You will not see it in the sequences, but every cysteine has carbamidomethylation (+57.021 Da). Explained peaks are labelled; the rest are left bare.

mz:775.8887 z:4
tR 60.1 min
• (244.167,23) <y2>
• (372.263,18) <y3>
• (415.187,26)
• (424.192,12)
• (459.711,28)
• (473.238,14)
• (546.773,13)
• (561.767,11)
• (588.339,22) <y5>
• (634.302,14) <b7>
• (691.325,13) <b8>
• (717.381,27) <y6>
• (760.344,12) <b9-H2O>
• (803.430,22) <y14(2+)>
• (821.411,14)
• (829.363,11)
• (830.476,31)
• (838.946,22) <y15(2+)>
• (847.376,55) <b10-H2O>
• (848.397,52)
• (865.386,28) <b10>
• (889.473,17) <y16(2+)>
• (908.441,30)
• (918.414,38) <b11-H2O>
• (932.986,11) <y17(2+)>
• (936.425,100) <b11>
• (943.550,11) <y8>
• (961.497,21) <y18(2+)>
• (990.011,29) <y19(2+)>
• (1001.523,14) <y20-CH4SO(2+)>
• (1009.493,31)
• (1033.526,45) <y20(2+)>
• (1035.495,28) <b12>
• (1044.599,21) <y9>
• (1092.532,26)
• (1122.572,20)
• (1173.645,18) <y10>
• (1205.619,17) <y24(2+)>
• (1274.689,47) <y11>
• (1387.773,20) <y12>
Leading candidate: APGFGGFGSSAVSGGSTAAM(ox)ITETIIETDKPK
How sure: high, 95%
Next best: none in contention
Mods: oxidation on M20; Calculated monoisotopic mass: 3099.5070 Da; Precursor mass error: +6.0 ppm; Intensity explained: 69%; Backbone bonds with an ion: 20 of 31

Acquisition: organism=Homo sapiens. Enzymatic digestion was performed using trypsin. Fragmentation technique: HCD.